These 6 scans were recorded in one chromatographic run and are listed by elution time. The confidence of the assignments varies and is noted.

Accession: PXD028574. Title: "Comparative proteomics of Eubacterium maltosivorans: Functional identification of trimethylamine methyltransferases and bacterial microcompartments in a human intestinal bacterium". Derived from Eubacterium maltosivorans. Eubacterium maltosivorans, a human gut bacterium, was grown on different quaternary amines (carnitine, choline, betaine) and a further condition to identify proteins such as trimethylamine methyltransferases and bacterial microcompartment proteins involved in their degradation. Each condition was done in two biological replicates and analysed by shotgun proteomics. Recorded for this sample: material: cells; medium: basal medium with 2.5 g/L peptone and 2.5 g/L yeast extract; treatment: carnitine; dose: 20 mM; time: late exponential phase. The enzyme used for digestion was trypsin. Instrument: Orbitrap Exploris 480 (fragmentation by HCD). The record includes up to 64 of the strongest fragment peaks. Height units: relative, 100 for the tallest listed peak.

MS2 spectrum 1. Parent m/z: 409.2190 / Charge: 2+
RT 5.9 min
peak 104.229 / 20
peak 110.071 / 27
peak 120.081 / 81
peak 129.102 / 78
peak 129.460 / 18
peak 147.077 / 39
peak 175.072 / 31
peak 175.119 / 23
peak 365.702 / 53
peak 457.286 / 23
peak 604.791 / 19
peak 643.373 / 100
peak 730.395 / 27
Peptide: SSWRPGK
Assignment confidence: 0.75
Other possibilities: other, 0.25
Fragment matches: y1-H2O 129.10, a2 147.08, b2 175.07, y6++ 365.70, y4 457.29, y5 643.37, y6 730.40

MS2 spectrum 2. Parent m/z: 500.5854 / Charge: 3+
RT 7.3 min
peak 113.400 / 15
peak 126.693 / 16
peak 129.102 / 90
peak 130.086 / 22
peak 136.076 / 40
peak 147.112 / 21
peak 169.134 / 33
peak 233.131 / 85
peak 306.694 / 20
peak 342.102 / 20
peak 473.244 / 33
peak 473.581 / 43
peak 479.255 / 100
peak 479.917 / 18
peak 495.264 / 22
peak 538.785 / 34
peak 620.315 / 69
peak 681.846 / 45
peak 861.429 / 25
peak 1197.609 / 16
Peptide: M(+15.99)LYSKDDQDKLK
Assignment confidence: 0.90
Fragment matches: y1-H2O 129.10, y1-NH3 130.09, Y immonium 136.08, y1 147.11, a2 233.13, y8++ 495.26, y9++ 538.79, y10++ 620.32, y7 861.43

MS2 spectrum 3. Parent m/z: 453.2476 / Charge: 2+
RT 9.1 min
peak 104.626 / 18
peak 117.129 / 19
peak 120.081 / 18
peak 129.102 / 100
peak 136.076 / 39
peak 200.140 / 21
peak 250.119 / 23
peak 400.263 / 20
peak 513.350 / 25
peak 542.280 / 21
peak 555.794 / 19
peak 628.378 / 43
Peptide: NYDLPKR
Assignment confidence: 0.80
Other possibilities: other, 0.20
Fragment matches: Y immonium 136.08, a2 250.12, y3 400.26, y4 513.35, y5 628.38

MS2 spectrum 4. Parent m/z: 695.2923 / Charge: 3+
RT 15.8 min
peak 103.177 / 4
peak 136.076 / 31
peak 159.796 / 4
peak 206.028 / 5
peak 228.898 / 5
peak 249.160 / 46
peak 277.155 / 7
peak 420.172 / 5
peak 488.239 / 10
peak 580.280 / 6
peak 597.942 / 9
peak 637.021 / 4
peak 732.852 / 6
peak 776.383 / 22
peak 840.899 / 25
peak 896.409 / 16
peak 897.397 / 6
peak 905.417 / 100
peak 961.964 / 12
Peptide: not identified

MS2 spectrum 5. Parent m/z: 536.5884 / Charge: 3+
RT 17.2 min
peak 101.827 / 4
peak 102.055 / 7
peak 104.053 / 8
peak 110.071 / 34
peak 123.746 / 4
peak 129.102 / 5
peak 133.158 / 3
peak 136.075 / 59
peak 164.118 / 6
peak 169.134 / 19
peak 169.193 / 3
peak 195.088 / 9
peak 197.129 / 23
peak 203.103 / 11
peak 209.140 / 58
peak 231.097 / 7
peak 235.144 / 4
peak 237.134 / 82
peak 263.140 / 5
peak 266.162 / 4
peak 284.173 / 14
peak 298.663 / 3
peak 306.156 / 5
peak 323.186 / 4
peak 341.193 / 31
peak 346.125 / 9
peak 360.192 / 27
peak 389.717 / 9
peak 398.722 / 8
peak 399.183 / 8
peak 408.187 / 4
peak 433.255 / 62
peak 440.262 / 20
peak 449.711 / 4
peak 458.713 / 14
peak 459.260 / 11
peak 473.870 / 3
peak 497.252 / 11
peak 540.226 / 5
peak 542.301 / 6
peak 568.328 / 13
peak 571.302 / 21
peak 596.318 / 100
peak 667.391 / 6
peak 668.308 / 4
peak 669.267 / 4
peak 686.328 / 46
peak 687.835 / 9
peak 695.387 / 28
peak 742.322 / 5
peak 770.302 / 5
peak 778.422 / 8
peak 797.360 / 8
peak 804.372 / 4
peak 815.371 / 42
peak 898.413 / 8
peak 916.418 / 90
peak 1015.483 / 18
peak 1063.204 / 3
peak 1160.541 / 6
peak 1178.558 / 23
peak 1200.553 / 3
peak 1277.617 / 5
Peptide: no reliable match

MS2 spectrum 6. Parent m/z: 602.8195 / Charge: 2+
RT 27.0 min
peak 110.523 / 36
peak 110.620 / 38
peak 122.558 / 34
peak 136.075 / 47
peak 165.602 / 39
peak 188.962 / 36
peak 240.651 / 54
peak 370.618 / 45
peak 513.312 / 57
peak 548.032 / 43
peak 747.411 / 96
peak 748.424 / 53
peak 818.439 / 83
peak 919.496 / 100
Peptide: DGITAIQMDIK
Assignment confidence: 0.65
Other possibilities: other, 0.35
Fragment matches: y6 747.41, y7 818.44, y8 919.50